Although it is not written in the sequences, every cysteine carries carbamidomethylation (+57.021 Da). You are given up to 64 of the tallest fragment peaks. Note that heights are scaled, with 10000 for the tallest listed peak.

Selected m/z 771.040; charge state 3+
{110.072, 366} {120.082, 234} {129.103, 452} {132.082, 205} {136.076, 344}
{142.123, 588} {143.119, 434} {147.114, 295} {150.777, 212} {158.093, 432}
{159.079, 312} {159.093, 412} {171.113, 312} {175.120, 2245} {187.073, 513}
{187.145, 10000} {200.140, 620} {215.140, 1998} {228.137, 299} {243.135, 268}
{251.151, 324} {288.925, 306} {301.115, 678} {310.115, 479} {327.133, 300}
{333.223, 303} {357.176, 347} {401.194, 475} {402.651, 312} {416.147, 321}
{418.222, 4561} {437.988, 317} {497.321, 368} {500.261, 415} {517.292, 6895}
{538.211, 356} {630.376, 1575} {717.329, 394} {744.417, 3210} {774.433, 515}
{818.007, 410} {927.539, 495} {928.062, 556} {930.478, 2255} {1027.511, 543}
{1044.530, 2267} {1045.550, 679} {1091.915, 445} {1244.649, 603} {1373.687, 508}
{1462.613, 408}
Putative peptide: [Acetyl]-TICVGDHIESINGENIVGWR [90%]
Formula: C99H155N29O33S | Intensity explained: 62% | Organism: Homo sapiens | Residues the ladder does not order: T1-I8, S10-I11, G13-E14, G18-W19
Peaks accounted for:
175.120	y1+
418.222	y3+
517.292	y4+
630.376	y5+
744.417	y6+
930.478	y8+
1044.530	y9+
1244.649	y11+
1373.687	y12+
158.093	y1-NH3+
401.194	y3-NH3+
500.261	y4-NH3+
1027.511	y9-NH3+
159.079	internal GE-CO
187.073	internal GE
200.140	internal IN-CO
215.140	internal IE-CO
228.137	internal IN
243.135	internal IE
251.151	internal HI
301.115	internal NGE
310.115	internal GDH
357.176	internal ENI
110.072	imm H
159.093	imm W

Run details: organism=Homo sapiens. The digest was prepared with trypsin. Spectra were acquired by HCD fragmentation.